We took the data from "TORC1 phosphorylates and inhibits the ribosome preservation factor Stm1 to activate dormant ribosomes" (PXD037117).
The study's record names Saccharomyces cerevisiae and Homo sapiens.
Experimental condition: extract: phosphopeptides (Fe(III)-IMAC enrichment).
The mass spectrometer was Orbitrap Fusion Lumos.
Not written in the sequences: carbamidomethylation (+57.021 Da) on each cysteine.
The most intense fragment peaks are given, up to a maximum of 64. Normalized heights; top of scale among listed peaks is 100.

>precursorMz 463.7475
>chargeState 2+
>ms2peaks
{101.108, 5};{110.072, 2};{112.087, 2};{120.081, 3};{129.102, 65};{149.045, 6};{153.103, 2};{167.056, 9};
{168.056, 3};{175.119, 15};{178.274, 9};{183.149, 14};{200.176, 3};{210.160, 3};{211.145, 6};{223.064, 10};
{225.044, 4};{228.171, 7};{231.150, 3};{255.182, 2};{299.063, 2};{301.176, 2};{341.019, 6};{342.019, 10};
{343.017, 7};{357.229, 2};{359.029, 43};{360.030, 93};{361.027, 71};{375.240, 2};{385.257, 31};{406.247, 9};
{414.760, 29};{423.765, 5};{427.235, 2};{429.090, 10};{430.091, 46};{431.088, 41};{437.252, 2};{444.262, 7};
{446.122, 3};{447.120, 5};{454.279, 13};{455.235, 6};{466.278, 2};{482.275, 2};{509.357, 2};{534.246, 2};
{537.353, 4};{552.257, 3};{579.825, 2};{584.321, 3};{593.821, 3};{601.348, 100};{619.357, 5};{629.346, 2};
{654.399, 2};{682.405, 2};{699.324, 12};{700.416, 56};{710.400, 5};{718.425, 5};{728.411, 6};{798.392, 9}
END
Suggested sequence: KVFS(+79.97)PIR
Chance of being right: 99%
Competing matches: n/a
Modifications: phosphorylation on S4; Molecular formula: C40H68N11O12P; Calculated monoisotopic mass: 925.4787 Da; Explained intensity: 38%; Bond coverage: 5 of 6; Neutral mass: 925.480 Da; Residues whose order the peaks leave open: P5-I6
Labelled peaks: 101.108 a1, 112.087 immonium R-NH3, 120.081 immonium F, 175.119 y1, 200.176 a2, 210.160 b2-H2O, 211.145 b2-NH3, 228.171 b2, 301.176 y5-H3PO4(2+), 357.229 b3-H2O, 375.240 b3, 385.257 y3, 414.760 precursor-H3PO4(2+), 444.262 b4-H3PO4, 454.279 y4-H3PO4, 455.235 precursor-NH3(2+), 534.246 y4-H2O, 552.257 y4, 601.348 y5-H3PO4, 654.399 b6-H3PO4, 699.324 y5, 700.416 y6-H3PO4, 798.392 y6